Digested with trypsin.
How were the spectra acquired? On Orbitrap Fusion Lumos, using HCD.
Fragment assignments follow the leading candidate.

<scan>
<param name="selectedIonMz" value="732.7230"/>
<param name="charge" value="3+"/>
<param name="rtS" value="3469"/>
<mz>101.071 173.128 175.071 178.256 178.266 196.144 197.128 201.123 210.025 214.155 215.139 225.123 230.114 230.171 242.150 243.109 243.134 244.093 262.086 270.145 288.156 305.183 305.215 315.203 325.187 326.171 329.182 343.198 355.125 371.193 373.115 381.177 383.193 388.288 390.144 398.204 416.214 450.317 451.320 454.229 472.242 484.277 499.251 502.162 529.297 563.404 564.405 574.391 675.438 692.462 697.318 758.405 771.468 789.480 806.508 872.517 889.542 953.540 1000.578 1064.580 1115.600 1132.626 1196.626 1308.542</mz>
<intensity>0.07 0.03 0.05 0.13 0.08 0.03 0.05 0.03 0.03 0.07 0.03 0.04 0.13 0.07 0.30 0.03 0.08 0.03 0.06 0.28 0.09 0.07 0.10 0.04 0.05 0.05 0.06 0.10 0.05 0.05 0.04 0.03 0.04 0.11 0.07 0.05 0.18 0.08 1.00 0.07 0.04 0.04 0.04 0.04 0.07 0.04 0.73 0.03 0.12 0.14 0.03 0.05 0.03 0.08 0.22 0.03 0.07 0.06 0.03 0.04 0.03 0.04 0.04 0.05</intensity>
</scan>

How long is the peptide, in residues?
17 residues long.

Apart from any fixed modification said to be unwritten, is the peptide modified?
Yes. What should be reported: oxidation on M13 and a TMTpro tag on K17.

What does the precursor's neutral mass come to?
Evaluating 3 × (m/z − 1.00728) gives 2195.147 Da.

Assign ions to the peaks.
451.320 y1+ +K[+304.2071], 564.405 y2+ +L, 692.462 y3+ +Q, 806.508 y4+ +N, 953.540 y5+ +M[+15.9949], 1196.626 y7+ +DQ, 175.071 b2+ +SS, 288.156 b3+ +I, 416.214 b4+ +Q, 529.297 b5+ +I, 758.405 b8+ +TGA, 675.438 y3-NH3+, 789.480 y4-NH3+, 889.542 y5-CH4SO+, 1064.580 y6-NH3+, 1132.626 y7-CH4SO+, 270.145 b3-H2O+, 398.204 b4-H2O+, 173.128 int SI-CO, 197.128 int IT-H2O, 201.123 int SI, 214.155 int IQ-CO, 215.139 int IT, 225.123 int LE-H2O, 230.114 int TGA, 242.150 int IQ, 243.109 int NQ, 243.134 int LE, 244.093 int DQ, 262.086 int M[+15.9949]N, 325.187 int QIT-H2O, 329.182 int SIQ, 343.198 int QIT, 371.193 int GALE, 390.144 int QM[+15.9949]N, 101.071 Q immonium, 305.215 cleaved tag

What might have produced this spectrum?
SSIQITGALEDQM[+15.9949]NQLK[+304.2071]
Est. probability: 0.99

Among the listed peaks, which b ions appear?
b2, b3, b4, b5 and b8.

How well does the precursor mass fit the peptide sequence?
Expected m/z 732.7216; deviation +2.0 ppm.

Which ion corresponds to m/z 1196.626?
The peak at m/z 1196.626 is assigned to y7+, which represents the last 7 residues (DQMNQLK), charge 1+.